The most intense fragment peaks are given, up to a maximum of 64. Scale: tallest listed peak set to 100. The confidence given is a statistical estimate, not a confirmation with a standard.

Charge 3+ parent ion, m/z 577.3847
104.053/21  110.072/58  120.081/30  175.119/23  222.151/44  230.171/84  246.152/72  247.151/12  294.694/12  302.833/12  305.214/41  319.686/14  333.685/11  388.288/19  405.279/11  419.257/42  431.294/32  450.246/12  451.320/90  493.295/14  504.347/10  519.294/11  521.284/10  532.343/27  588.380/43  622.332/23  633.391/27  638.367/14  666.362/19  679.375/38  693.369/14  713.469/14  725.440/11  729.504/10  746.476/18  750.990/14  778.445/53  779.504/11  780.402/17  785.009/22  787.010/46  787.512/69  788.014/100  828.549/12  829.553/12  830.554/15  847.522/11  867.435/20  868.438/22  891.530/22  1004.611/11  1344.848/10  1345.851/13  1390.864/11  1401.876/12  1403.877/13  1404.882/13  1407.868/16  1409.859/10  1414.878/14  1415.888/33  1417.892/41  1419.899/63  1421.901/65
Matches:
  (tmtpro)-NLTLTK(tmtpro)K(tmtpro): fairly confident
PTMs: a TMTpro tag on the N-terminus, a TMTpro tag on K6 and a TMTpro tag on K7
Formula: C60[13C]21H143N13[15N]6O20
Calculated monoisotopic mass: 1729.1283 Da
Mass error: +2.3 ppm
Explained intensity: 16%
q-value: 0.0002
Source protein: Cytosolic 10-formyltetrahydrofolate dehydrogenase (Aldh1l1, Q8R0Y6)
Protein's organism: Mus musculus
Precursor neutral mass: 1729.132 Da
Marked peaks:
- 305.21: cleaved tag
- 419.26: b1
- 451.32: y1
- 504.35: a2
- 532.34: b2
- 633.39: b3
- 746.48: b4
- 847.52: b5

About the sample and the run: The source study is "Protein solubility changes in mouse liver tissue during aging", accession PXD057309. Source organism: Mus musculus. Sample details: run type: fraction series; material: liver; fraction: 15. Digestion protease: trypsin. Fragmentation: HCD; instrument: Orbitrap Exploris 480.